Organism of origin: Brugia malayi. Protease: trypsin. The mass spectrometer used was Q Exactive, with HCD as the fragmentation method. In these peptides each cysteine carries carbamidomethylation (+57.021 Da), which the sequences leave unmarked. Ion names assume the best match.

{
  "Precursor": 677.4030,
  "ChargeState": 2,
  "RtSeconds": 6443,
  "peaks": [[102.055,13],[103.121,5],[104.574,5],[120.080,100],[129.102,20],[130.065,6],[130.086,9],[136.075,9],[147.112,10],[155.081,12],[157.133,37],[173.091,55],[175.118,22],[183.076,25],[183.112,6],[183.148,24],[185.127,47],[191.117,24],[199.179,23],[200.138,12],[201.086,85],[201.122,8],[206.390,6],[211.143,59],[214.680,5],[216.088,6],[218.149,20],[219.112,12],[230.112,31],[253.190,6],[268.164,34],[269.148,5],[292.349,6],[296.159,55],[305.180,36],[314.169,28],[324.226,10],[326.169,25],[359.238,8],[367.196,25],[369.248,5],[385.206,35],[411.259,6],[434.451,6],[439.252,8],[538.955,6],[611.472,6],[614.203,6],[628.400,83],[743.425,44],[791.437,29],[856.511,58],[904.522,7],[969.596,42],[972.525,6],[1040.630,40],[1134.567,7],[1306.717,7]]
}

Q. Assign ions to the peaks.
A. 147.112 (y1) | 218.149 (y2) | 305.180 (y3) | 628.400 (y6) | 743.425 (y7) | 856.511 (y8) | 969.596 (y9) | 1040.630 (y10) | 201.086 (b2) | 314.169 (b3) | 385.206 (b4) | 129.102 (y1-H2O) | 130.086 (y1-NH3) | 200.138 (y2-H2O) | 201.122 (y2-NH3) | 183.076 (b2-H2O) | 296.159 (b3-H2O) | 367.196 (b4-H2O) | 102.055 (a1) | 173.091 (a2) | 157.133 (int(AI-CO)) | 183.148 (int(PL-CO)) | 185.127 (int(AI)) | 211.143 (int(PL)) | 324.226 (int(PLL)) | 326.169 (int(LDP)) | 369.248 (int(AIAL)) | 411.259 (int(PLLS)) | 439.252 (int(LLDP))

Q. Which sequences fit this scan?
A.
  EAIALLDPLLSAK (0.99)